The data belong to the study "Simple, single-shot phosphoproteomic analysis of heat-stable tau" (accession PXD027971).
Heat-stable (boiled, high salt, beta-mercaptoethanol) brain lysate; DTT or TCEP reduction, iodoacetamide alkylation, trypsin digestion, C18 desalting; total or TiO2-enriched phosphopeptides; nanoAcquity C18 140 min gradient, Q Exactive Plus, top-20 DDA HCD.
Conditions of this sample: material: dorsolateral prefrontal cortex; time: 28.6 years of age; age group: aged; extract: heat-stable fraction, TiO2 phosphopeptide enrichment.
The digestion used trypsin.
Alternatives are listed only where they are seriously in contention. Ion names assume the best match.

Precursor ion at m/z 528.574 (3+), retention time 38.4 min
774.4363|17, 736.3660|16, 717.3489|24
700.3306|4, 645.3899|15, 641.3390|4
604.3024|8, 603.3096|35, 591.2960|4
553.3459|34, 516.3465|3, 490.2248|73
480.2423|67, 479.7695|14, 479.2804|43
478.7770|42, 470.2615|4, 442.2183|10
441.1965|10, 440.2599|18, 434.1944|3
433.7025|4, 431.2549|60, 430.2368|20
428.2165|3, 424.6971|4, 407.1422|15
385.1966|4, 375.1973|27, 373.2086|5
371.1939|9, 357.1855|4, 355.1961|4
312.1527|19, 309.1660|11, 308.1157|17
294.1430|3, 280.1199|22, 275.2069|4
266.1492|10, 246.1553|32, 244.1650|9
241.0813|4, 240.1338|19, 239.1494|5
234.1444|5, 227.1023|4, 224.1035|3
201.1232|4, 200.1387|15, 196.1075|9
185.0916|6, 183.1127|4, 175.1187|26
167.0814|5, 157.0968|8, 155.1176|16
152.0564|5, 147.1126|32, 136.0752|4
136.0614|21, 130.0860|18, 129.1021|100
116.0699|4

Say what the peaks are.
175.1187 y1; 246.1553 y2; 375.1973 y3; 490.2248 y4; 603.3096 y5; 717.3489 y6; 357.1855 y3-H2O; 700.3306 y6-NH3; 239.1494 b2-H2O; 240.1338 b2-NH3; 385.1966 b7-H3PO4^2; 442.2183 b8-H3PO4^2

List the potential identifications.
KQKGS[Phospho]EENLDEAR
How sure: almost certain

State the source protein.
Alpha-adducin (ADD1, G7MFT4, Macaca mulatta), residues 613 to 625.

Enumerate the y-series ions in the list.
y1, y2, y3, y4, y5 and y6.

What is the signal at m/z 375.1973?
m/z 375.1973 represents y3, namely the last 3 residues (EAR), charge 1+.